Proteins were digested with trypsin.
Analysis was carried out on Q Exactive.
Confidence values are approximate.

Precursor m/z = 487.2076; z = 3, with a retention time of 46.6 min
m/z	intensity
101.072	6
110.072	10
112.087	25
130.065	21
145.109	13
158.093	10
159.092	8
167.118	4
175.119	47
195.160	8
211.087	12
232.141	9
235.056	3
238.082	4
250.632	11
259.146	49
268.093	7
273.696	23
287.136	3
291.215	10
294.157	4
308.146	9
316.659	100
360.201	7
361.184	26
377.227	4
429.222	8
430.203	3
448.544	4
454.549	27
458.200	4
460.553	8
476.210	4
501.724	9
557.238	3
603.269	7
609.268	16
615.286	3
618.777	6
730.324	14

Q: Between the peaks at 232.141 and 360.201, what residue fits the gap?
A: That is a gap of 128.060, so it matches glutamine (Q) (residue mass 128.059).

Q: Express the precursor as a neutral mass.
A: The calculation (m/z − 1.00728) × 3 returns 1458.601 Da.

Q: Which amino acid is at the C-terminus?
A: Arginine, R.

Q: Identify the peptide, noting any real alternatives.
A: [+144.1021]-SQS[+79.9663]WDDRGER, probability 99%

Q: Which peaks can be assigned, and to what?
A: {"immonium Q": 101.072, "immonium R-NH3": 112.087, "whole tag": 145.109, "y1-NH3": 158.093, "immonium W": 159.092, "y1": 175.119, "b1": 232.141, "y4-NH3^2": 250.632, "y4^2": 259.146, "y2-NH3": 287.136, "y5-NH3^2": 308.146, "y5^2": 316.659, "b2": 360.201, "y3": 361.184, "b3-H3PO4": 429.222, "precursor-H3PO4^3": 454.549, "internal DRGE": 458.200, "y8-H3PO4^2": 501.724, "y5-NH3": 615.286, "b5-H3PO4": 730.324}

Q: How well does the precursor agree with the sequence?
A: The m/z should be 487.2076 in theory, so the error is -0.1 ppm.

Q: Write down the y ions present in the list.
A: y1, y3, y4 and y5.

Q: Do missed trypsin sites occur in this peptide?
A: Yes, 1: after R7.